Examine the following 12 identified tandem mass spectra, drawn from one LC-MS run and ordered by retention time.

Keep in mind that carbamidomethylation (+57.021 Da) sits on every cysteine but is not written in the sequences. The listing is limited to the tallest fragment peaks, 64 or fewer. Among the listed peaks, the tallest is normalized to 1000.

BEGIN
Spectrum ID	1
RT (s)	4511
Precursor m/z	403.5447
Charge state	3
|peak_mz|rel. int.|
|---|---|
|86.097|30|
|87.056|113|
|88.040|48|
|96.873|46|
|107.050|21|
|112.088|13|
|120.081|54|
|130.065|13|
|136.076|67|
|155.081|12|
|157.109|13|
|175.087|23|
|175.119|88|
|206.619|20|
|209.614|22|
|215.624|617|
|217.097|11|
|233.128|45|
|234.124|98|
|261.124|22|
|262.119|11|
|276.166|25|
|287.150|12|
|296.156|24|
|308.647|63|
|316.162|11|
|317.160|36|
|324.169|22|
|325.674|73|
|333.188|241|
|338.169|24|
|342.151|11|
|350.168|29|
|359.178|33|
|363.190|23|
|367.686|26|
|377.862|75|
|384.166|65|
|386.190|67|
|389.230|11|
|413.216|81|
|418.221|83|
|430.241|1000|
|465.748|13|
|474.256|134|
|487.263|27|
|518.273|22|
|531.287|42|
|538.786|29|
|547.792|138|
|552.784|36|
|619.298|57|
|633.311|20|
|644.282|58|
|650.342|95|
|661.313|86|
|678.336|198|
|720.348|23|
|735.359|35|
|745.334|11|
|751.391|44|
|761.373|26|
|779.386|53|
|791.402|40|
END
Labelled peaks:
  87.056 a1
  112.088 imm R-NH3
  120.081 imm F
  136.076 imm Y
  155.081 int(PG)
  157.109 y1-H2O
  175.119 y1
  206.619 y4-H2O^2
  209.614 b3^2
  215.624 y4^2
  233.128 int(PY-CO)
  234.124 a2
  261.124 int(PY)
  262.119 b2
  276.166 y2
  316.162 y3-NH3
  333.188 y3
  413.216 y4-NH3
  418.221 b3
  430.241 y4
  465.748 y8-NH3^2
  474.256 y8^2
  518.273 int(RPYT)
  531.287 y5
  538.786 y9-H2O^2
  547.792 y9^2
  650.342 a5
  661.313 b5-NH3
  678.336 b5
  751.391 a6
  761.373 b6-H2O
  779.386 b6
  791.402 y7
Matches:
1. NFRPYTPGTR - 99%
Monoisotopic mass: 1207.6098 Da | Explained intensity: 77% | Bond coverage: 8 of 9

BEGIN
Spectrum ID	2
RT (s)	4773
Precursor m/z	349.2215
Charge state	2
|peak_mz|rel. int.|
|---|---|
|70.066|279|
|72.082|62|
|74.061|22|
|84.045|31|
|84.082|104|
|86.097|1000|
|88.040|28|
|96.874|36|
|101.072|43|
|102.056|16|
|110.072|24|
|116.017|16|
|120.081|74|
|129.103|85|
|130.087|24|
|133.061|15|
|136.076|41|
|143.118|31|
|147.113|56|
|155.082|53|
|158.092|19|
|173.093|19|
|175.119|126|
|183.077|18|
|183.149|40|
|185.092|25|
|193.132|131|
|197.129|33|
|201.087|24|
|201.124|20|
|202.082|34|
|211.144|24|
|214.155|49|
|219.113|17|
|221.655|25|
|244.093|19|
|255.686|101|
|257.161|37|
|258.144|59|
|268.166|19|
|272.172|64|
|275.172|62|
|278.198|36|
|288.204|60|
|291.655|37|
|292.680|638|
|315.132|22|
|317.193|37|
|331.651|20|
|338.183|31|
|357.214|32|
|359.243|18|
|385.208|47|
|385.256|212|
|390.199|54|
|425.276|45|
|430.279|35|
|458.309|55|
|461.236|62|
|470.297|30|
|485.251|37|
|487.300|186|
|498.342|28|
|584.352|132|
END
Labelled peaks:
  70.066 imm P
  86.097 imm L/I
  155.082 int(PG)
  158.092 y1-NH3
  175.119 y1
  183.149 a2
  193.132 b2-H2O
  211.144 b2
  268.166 b3
  292.680 y6^2
  317.193 y3
  430.279 y4
  487.300 y5
  584.352 y6
Matches:
1. IPGLAAR - 95%
Monoisotopic mass: 696.4283 Da | Explained intensity: 56% | Bond coverage: 5 of 6

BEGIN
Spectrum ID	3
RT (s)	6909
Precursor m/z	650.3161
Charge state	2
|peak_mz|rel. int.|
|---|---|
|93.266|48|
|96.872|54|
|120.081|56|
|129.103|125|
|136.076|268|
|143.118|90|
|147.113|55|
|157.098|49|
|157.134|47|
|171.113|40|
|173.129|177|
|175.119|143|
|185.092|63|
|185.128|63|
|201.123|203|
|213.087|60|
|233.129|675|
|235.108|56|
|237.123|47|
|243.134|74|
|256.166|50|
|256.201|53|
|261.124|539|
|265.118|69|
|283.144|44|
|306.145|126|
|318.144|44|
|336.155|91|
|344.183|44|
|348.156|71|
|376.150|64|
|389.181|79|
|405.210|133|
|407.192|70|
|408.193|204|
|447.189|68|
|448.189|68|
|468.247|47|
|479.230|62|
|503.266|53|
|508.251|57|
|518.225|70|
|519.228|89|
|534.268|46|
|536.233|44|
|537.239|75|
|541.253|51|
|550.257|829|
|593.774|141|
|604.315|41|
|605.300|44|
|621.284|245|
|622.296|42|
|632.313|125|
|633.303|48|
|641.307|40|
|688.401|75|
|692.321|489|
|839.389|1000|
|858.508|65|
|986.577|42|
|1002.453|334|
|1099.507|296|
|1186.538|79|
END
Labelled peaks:
  129.103 y1-H2O
  143.118 a2
  147.113 y1
  171.113 b2
  261.124 y2-NH3
  389.181 y3-H2O
  407.192 y3
  593.774 y10^2
  641.307 precursor-H2O^2
  1186.538 y10
Matches:
1. LGDELDLHEMK - 90%
Monoisotopic mass: 1298.6177 Da | Explained intensity: 14% | Bond coverage: 4 of 10

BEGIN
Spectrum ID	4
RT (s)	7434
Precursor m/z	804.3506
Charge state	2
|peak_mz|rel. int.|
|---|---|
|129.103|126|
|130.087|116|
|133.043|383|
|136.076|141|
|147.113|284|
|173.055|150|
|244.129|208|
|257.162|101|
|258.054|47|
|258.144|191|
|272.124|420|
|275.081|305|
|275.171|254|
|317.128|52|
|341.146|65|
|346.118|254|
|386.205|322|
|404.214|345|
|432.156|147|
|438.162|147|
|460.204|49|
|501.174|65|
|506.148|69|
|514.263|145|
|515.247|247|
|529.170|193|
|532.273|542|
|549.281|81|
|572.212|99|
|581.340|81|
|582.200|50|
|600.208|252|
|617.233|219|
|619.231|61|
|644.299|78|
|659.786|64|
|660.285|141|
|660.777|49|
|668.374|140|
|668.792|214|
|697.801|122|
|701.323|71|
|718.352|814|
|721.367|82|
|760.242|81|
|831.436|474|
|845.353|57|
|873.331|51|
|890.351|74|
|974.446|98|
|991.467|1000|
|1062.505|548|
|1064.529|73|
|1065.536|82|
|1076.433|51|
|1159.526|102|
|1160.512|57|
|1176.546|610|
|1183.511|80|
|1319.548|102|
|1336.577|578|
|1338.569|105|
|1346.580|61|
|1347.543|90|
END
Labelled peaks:
  129.103 y1-H2O
  130.087 y1-NH3
  133.043 imm C(cam)
  147.113 y1
  173.055 b2
  244.129 a3
  257.162 y2-H2O
  258.144 y2-NH3
  272.124 b3
  275.081 int(CN)
  275.171 y2
  317.128 int(GVC)
  346.118 int(CNA)
  386.205 y3-H2O
  404.214 y3
  432.156 b4
  460.204 int(CLW)
  506.148 int(CNAC)
  514.263 y4-H2O
  515.247 y4-NH3
  529.170 b5-NH3
  532.273 y4
  600.208 b6-NH3
  617.233 b6
  659.786 y10-H2O^2
  660.285 y10-NH3^2
  668.792 y10^2
  701.323 y5-NH3
  718.352 y5
  760.242 b7-NH3
  831.436 y6
  873.331 b8-NH3
  890.351 b8
  974.446 y7-NH3
  991.467 y7
  1062.505 y8
  1076.433 b9
  1159.526 y9-NH3
  1176.546 y9
  1319.548 y10-NH3
  1336.577 y10
Matches:
1. DGVCNACLWQEQK - 99%
Monoisotopic mass: 1606.6868 Da | Explained intensity: 85% | Bond coverage: 11 of 12

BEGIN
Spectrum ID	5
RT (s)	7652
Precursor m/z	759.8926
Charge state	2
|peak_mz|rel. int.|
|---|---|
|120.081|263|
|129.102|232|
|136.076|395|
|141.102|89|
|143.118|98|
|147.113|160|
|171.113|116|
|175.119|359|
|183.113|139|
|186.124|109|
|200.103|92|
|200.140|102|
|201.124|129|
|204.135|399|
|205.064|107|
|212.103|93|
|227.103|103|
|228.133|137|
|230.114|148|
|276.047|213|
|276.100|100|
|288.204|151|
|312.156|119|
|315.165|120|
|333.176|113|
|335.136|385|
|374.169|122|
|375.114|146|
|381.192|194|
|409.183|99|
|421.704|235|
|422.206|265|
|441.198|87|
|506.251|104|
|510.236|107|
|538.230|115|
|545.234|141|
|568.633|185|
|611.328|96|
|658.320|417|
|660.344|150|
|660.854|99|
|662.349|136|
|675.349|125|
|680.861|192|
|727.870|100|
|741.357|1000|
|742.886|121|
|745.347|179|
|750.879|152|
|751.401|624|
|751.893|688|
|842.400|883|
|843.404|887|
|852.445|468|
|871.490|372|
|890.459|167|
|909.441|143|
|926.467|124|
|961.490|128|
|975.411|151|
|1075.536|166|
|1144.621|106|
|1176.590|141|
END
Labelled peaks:
  175.119 y1
  212.103 b3-H2O
  230.114 b3
  288.204 y2
  662.349 y6
  750.879 precursor-H2O^2
  890.459 y8
  961.490 y9
  1075.536 y10
  1176.590 y11
Matches:
1. GATLTNADLTGTDLR - 90%
Monoisotopic mass: 1517.7686 Da | Explained intensity: 12% | Bond coverage: 8 of 14

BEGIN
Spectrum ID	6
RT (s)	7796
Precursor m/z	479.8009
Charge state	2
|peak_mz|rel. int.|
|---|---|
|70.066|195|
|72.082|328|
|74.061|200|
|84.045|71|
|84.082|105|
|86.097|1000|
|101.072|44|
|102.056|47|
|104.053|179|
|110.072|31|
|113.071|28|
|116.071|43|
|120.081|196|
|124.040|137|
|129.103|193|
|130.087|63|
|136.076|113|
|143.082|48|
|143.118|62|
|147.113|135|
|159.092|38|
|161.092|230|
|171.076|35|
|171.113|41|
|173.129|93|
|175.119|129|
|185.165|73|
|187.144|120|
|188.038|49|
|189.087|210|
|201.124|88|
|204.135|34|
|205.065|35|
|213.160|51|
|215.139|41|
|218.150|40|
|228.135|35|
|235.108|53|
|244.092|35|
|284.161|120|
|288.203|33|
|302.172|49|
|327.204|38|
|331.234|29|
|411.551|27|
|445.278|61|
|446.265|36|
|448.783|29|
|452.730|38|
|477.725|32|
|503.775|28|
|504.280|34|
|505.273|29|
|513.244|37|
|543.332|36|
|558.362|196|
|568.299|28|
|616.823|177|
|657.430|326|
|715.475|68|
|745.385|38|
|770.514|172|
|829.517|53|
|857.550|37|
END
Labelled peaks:
  72.082 imm V
  74.061 a1
  84.082 imm K-NH3
  86.097 imm L/I
  129.103 y1-H2O
  130.087 y1-NH3
  147.113 y1
  161.092 a2
  171.076 b2-H2O
  185.165 int(IV-CO)
  189.087 b2
  201.124 y2-NH3
  213.160 int(IV)
  218.150 y2
  228.135 int(LN)
  284.161 b3-H2O
  302.172 b3
  327.204 int(VLN)
  331.234 y3
  445.278 y4
  558.362 y5
  657.430 y6
  770.514 y7
  857.550 y8
Matches:
1. TSIVLNLAK - 99%
Monoisotopic mass: 957.5859 Da | Explained intensity: 60% | Bond coverage: 8 of 8

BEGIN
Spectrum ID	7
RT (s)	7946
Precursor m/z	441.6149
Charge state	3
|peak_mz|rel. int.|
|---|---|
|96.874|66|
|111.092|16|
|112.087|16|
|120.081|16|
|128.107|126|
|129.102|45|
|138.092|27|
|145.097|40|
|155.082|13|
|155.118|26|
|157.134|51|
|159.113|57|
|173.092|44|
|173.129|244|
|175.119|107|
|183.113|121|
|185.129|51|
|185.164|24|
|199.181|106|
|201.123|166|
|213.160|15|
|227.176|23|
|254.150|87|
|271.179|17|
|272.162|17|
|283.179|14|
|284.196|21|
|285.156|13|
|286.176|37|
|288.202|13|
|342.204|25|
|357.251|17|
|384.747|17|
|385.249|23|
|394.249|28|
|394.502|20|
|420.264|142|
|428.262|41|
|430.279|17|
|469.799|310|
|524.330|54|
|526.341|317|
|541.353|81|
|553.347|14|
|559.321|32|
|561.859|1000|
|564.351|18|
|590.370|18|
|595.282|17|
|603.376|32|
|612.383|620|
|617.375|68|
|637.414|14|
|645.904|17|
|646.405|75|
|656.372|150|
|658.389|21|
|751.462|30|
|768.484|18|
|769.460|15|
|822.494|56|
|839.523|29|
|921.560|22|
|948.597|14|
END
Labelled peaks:
  112.087 imm R-NH3
  145.097 int(TA-CO)
  155.082 int(TA-H2O)
  157.134 int(AL-CO)
  173.092 int(TA)
  173.129 a2
  175.119 y1
  183.113 b2-H2O
  185.129 int(AL)
  185.164 int(LV-CO)
  201.123 b2
  213.160 int(LV)
  254.150 b3-H2O
  271.179 y4^2
  272.162 b3
  284.196 int(ALV)
  285.156 int(VAN)
  286.176 int(TAL)
  357.251 a4
  384.747 y6^2
  385.249 b4
  420.264 y7^2
  469.799 y8^2
  524.330 y4-NH3
  526.341 y9^2
  541.353 y4
  553.347 y10-NH3^2
  561.859 y10^2
  603.376 y11-H2O^2
  612.383 y11^2
  637.414 y5-NH3
  751.462 y6-NH3
  768.484 y6
  822.494 y7-NH3
  839.523 y7
  921.560 y8-NH3
Matches:
1. VTALVANLPIRR - 99%
Monoisotopic mass: 1321.8194 Da | Explained intensity: 78% | Bond coverage: 8 of 11
Likely co-fragmented peptide: LIDIGVPR (2+, m/z 441.77): b2 227.176, b3 342.204, y4 428.262, y6 656.372, y7 769.460

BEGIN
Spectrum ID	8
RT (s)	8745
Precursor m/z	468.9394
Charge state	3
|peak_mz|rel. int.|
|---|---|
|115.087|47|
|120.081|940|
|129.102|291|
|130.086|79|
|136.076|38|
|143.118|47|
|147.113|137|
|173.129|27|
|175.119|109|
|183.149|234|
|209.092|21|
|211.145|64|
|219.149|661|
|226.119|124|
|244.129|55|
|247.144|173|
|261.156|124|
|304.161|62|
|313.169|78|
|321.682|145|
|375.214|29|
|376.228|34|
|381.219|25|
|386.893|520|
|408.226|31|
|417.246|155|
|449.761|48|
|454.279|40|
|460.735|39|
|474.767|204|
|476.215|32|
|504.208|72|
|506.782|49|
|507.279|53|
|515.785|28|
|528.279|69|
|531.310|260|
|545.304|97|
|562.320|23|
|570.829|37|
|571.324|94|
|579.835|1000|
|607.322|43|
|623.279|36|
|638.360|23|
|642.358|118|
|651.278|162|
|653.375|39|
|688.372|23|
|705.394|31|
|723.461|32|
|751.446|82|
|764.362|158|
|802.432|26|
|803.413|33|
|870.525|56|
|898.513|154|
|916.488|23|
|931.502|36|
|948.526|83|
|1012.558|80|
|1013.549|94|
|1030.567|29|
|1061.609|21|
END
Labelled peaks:
  120.081 imm F
  129.102 y1-H2O
  130.086 y1-NH3
  147.113 y1
  183.149 int(PI-CO)
  211.145 int(PI)
  219.149 a2
  244.129 y2-NH3
  247.144 b2
  261.156 y2
  386.893 y10^3
  408.226 y3
  454.279 int(PISR)
  474.767 y8^2
  531.310 y9^2
  570.829 y10-H2O^2
  571.324 y10-NH3^2
  579.835 y10^2
  638.360 int(PISRPS)
  653.375 y11^2
  688.372 y6-NH3
  705.394 y6
  931.502 y8-NH3
  948.526 y8
  1061.609 y9
Matches:
1. VFPISRPSLFNK - 99%
Monoisotopic mass: 1403.7925 Da | Explained intensity: 67% | Bond coverage: 8 of 11

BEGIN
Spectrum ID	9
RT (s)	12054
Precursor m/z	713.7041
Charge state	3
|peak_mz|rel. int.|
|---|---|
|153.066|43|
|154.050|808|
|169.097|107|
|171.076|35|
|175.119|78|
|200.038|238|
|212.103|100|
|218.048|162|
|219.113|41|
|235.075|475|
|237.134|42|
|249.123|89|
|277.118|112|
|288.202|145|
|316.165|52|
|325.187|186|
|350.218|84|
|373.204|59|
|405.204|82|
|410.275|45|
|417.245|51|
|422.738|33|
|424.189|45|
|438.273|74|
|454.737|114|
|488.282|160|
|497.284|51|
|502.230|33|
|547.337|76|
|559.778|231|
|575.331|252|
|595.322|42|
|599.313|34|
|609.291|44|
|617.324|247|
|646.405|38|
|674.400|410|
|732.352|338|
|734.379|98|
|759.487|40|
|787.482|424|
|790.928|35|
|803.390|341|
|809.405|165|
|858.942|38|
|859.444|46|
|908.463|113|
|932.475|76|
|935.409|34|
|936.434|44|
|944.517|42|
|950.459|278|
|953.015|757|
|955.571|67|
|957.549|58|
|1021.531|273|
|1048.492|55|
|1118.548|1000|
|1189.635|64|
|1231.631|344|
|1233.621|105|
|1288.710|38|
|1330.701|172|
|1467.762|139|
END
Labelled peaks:
  169.097 int(PA)
  171.076 b2-CH4SO
  175.119 y1
  212.103 int(PN)
  219.113 int(AF)
  235.075 b2
  237.134 int(HV)
  288.202 y2
  316.165 int(PAF)
  325.187 int(PNL)
  350.218 int(LHV)
  405.204 b7^2
  417.245 y3
  438.273 int(PNLL)
  454.737 b8^2
  488.282 y4
  502.230 int(PAFAD)
  559.778 y10^2
  575.331 int(PNLLH)
  595.322 b11^2
  599.313 y5-H2O
  617.324 y5
  674.400 int(PNLLHV)
  732.352 y6
  734.379 y13^2
  790.928 y14^2
  803.390 y7
  809.405 b7
  908.463 b8
  950.459 y8
  953.015 y17^2
  957.549 b9-CH4SO
  1118.548 y10
  1189.635 b11
  1231.631 y11
  1330.701 y12
  1467.762 y13
Matches:
1. SM[+15.9949]PNLLHVLPAFADEAELR - 99%
Monoisotopic mass: 2138.0830 Da | Explained intensity: 69% | Bond coverage: 14 of 18

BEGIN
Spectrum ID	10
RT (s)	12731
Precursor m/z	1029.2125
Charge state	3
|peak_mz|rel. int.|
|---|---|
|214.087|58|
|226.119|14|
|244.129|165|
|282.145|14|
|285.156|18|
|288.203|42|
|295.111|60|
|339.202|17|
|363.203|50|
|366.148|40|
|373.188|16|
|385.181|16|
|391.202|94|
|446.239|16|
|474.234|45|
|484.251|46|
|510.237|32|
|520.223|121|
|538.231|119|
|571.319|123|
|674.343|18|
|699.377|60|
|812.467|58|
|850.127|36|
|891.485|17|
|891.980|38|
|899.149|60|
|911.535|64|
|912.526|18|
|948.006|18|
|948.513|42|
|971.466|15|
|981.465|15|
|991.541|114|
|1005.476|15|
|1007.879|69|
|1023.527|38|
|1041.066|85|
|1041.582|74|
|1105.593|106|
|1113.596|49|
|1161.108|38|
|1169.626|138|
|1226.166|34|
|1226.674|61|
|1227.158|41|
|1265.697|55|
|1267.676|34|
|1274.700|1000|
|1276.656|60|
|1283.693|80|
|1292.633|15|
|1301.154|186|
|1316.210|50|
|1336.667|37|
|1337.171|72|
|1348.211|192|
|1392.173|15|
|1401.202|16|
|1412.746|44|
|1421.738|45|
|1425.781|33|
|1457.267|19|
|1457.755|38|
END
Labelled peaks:
  226.119 b3-H2O
  244.129 b3
  288.203 y2
  295.111 int(FM[+15.9949])
  339.202 int(PLQ)
  363.203 a4
  366.148 int(AFM[+15.9949])
  373.188 b4-H2O
  391.202 b4
  474.234 b5-CH4SO
  510.237 a5
  520.223 b5-H2O
  538.231 b5
  571.319 y5
  699.377 y6
  812.467 y7
  891.485 y16^2
  911.535 y8
  948.006 y17^2
  991.541 y18^2
  1005.476 b9
  1007.879 precursor-CH4SO^3
  1023.527 precursor-NH3^3
  1041.066 y19^2
  1105.593 y20^2
  1113.596 y10
  1161.108 y21-NH3^2
  1169.626 y21^2
  1226.166 y22^2
  1226.674 y11
  1265.697 y12-H2O
  1274.700 y23^2
  1283.693 y12
  1316.210 y24-CH4SO^2
  1348.211 y24^2
  1412.746 y13
  1421.738 y25^2
  1457.267 y26^2
Matches:
1. TAAFM[+15.9949]PLQEVSINRVEGLSDVLQPGEIR - 90%
Monoisotopic mass: 3084.5914 Da | Explained intensity: 77% | Bond coverage: 20 of 27

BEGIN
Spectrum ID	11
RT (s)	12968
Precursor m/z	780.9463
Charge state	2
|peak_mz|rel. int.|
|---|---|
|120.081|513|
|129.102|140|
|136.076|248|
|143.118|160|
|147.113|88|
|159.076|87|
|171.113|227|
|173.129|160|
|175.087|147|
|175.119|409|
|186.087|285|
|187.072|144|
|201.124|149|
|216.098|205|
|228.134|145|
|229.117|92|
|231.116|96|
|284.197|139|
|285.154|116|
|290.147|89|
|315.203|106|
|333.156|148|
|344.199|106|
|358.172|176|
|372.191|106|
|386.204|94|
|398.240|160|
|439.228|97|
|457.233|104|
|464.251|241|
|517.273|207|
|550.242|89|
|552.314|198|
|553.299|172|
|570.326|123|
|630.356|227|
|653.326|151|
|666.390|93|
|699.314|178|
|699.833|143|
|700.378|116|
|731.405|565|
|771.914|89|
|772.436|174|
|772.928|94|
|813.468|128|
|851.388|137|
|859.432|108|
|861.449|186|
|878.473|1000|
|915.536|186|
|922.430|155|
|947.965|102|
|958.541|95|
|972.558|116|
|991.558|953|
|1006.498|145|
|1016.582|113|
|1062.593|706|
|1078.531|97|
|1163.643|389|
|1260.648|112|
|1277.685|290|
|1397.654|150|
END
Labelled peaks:
  120.081 imm F
  143.118 a2
  171.113 b2
  175.119 y1
  201.124 int(LD-CO)
  216.098 int(NT)
  228.134 int(LN)
  229.117 int(LD)
  284.197 b3
  285.154 int(GLN)
  290.147 y2
  386.204 y3-NH3
  398.240 b4
  517.273 y4
  552.314 b6-H2O
  553.299 b6-NH3
  570.326 b6
  630.356 y5
  731.405 y6
  861.449 y7-NH3
  878.473 y7
  991.558 y8
  1062.593 y9
  1163.643 y10
  1260.648 y11-NH3
  1277.685 y11
Matches:
1. LGLNTALFTLNLDR - 99%
Monoisotopic mass: 1559.8671 Da | Explained intensity: 60% | Bond coverage: 11 of 13

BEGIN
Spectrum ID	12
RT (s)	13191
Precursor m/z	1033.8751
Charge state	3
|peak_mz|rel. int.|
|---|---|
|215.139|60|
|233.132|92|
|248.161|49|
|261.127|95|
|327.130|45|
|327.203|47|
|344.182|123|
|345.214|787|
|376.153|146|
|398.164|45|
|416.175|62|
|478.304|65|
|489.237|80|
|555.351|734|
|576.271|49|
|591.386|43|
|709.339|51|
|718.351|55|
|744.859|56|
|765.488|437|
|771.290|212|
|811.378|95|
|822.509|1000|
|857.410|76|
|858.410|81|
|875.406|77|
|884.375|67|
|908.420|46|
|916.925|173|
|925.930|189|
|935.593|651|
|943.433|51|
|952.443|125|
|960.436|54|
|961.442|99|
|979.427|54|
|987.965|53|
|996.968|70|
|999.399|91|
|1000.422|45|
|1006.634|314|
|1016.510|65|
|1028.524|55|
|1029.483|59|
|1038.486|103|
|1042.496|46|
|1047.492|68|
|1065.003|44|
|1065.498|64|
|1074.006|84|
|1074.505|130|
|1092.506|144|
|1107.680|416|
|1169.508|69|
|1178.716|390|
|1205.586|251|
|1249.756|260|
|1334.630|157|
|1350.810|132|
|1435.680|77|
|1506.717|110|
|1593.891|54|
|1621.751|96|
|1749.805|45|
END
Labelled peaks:
  233.132 a2
  248.161 y2
  261.127 b2
  327.203 y3-H2O
  344.182 int(IET)
  345.214 y3
  376.153 b3
  416.175 int(TADQ)
  489.237 b4
  555.351 y5
  576.271 b5
  709.339 b12-H2O^2
  718.351 b12^2
  744.859 b13-H2O^2
  765.488 y7
  811.378 b14^2
  822.509 y8
  875.406 b15^2
  916.925 b16-H2O^2
  925.930 b16^2
  935.593 y9
  952.443 b17-H2O^2
  961.442 b17^2
  979.427 b8
  987.965 b18-H2O^2
  996.968 b18^2
  1006.634 y10
  1038.486 b19-H2O^2
  1047.492 b19^2
  1074.006 b20-H2O^2
  1074.505 b9-H2O
  1092.506 b9
  1107.680 y11
  1178.716 y12
  1205.586 b10
  1249.756 y13
  1334.630 b11
  1350.810 y14
  1435.680 b12
  1506.717 b13
  1593.891 y16
  1621.751 b14
  1749.805 b15
Matches:
1. M[+15.9949]LDLSCDKIIETADQTAATAIGPIPLPTK - 99%
Monoisotopic mass: 3098.5879 Da | Explained intensity: 86% | Bond coverage: 22 of 28

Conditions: Proteolysis: trypsin. Instrument: Q Exactive (fragmentation by HCD).